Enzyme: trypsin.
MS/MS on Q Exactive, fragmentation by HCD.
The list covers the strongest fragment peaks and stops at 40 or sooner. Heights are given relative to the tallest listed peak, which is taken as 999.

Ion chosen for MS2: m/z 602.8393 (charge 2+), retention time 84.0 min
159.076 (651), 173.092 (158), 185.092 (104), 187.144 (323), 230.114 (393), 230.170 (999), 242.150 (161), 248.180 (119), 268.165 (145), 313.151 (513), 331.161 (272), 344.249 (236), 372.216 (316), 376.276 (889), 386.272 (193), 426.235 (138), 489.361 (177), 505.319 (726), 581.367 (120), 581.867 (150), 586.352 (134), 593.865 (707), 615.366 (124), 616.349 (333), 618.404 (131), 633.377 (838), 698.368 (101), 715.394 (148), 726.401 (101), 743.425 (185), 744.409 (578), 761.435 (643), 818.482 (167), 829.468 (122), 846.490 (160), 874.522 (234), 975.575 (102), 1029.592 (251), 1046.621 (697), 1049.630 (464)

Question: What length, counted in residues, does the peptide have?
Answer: Peptide length = 9 residues.

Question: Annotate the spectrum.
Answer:
b2	159.076
int(AT)	173.092
b3	230.114
whole tag	230.170
int(LQ)	242.150
b4-H2O	313.151
b4	331.161
y4-H2O++	372.216
y1	376.276
b5-H2O	426.235
y2	505.319
y3-H2O	615.366
y3-NH3	616.349
y3	633.377
y4-H2O	743.425
y4-NH3	744.409
y4	761.435
y5	874.522
y6	975.575

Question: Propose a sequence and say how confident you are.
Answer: SAATLQQEK[+229.1629]
Confidence in the match: firm, 99%

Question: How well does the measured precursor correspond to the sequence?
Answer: The theoretical value, m/z 602.8404, yields a relative error of -1.8 ppm.

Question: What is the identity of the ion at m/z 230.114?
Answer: m/z 230.114: b3, the first 3 residues (SAA), charge 1+.

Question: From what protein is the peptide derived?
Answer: Fibulin-1 (FBLN1, P23142), residues 563 to 571.